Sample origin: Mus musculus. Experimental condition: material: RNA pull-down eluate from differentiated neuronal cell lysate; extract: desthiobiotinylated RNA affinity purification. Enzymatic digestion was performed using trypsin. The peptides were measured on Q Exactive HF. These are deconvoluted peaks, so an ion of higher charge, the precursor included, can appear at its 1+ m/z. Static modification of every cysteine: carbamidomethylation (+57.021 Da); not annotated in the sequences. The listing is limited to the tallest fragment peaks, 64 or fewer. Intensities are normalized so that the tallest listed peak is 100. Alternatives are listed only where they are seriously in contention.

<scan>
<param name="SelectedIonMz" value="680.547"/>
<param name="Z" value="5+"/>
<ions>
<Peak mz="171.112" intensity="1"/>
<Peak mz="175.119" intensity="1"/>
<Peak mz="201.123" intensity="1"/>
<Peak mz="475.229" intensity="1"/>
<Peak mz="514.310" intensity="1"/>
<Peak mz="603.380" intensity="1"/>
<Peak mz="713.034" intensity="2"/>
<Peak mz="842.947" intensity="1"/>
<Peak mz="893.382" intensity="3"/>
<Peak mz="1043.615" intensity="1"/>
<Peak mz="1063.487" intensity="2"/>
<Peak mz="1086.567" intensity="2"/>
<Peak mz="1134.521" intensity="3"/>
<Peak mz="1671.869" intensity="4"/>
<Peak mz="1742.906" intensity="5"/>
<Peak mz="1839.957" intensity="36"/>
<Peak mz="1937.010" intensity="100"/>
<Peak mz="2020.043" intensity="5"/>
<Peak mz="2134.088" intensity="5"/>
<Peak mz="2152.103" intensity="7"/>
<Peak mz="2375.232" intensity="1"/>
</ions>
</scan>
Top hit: FGQAATMEGIGAIGGTPPAFNRPAPGAEFAPNKR
Confidence: fairly high, 90%
Matched intensity: 96%
Bonds covered: 12 of 33
Neutral mass: 3397.699 Da
Order taken from the database: F1-A5, T6-G9, I10-G11, G14-T16, F20-A24, P25-A30, P31-K33
Assigned peaks:
| m/z | ion |
|---|---|
| 171.112 | GI internal |
| 175.119 | y1+ |
| 475.229 | b5+ |
| 514.310 | y4+ |
| 893.382 | b9+ |
| 1063.487 | b11+ |
| 1086.567 | y10+ |
| 1134.521 | b12+ |
| 1671.869 | y15+ |
| 1742.906 | y16+ |
| 1839.957 | y17+ |
| 1937.010 | y18+ |
| 2020.043 | y19-H2O+ |
| 2134.088 | y21-H2O+ |
| 2152.103 | y21+ |
| 2375.232 | y24-H2O+ |